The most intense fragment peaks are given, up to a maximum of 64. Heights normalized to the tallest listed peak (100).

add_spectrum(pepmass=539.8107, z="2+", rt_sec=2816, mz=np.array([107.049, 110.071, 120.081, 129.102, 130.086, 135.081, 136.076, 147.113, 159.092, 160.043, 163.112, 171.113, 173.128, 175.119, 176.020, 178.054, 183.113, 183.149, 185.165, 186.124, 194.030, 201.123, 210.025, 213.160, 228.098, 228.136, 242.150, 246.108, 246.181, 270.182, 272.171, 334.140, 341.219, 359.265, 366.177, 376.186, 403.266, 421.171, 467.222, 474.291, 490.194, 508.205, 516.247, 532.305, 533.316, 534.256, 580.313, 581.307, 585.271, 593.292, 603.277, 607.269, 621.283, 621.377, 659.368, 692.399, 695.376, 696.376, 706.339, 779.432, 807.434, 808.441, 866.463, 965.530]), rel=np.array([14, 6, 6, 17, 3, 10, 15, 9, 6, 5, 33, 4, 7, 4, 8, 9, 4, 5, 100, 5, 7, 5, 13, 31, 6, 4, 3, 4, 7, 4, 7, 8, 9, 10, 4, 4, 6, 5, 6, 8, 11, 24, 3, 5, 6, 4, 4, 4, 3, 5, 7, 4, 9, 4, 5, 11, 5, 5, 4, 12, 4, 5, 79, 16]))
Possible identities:
- IVSSAFDIVK, confident, 99%
Chemical formula: C50H83N11O15
Cleavages seen: 8 of 9
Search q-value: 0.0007
Measured neutral mass: 1077.607 Da
Order not shown by the fragments: A5-F6
Marked peaks: 147.11 = y1+, 246.18 = y2+, 359.27 = y3+, 474.29 = y4+, 692.40 = y6+, 779.43 = y7+, 866.46 = y8+, 965.53 = y9+, 213.16 = b2+, 129.10 = y1-H2O+, 130.09 = y1-NH3+, 185.17 = a2+, 228.10 = internal-SSA-H2O, 246.11 = internal-SSA, 334.14 = internal-AFD, 376.19 = internal-FDI, 421.17 = internal-SAFD, 120.08 = immonium F

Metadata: Protein cleavage by trypsin. These are HCD spectra acquired on Q Exactive.